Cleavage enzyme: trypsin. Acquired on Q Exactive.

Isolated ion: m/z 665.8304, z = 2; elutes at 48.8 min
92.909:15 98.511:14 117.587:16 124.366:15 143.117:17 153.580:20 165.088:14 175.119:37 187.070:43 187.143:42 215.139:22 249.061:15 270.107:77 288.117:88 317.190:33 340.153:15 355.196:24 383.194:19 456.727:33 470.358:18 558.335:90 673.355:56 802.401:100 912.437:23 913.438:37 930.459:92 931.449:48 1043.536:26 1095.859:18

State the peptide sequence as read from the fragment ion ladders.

The 2+ precursor at m/z 665.8304 corresponds to a neutral mass of 1329.646 Da.

y-ion ladder, read starting at the C-terminus, from H2O plus a proton (19.018):
y1 175.119: +156.101 = R
y3 317.190: +142.071 = maybe A + A
y5 558.335: +241.145 = a mass that would fit L/I + Q
y6 673.355: +115.020 = D
y7 802.401: +129.046 = E
y8 930.459: +128.058 = Q
y9 1043.536: +113.077 = L/I
End of the y ladder to MH+: 287.12 = a mass that would fit T + W

With a proton (1.007) as the starting point, the b ladder from the N-terminus reads:
b? 187.070: +186.063 = a mass that would fit W, or A + D, or E + G
b? 288.117: +101.047 = T

Putting the steps together: <gap 186.063>TLQED<gap 241.145><gap 142.071>R. This is not a full sequence. I and L are not distinguished.

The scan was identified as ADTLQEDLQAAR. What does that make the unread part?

- AD: calculated 186.064, observed 186.063
- LQ: calculated 241.143, observed 241.145
- AA: calculated 142.074, observed 142.071
Total: 1329.652 Da calculated, 1329.646 Da from the precursor.

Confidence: 0.99
Identified fragments: y7 at 802.401, y8 at 930.459, y5 at 558.335, b3 at 288.117, b3-H2O at 270.107, y6 at 673.355, b2 at 187.070, int. TL-CO at 187.143, y1 at 175.119, y8-NH3 at 913.438, y3 at 317.190, y8-H2O++ at 456.727, y9 at 1043.536, y8-H2O at 912.437, int. TL at 215.139, b4-H2O at 383.194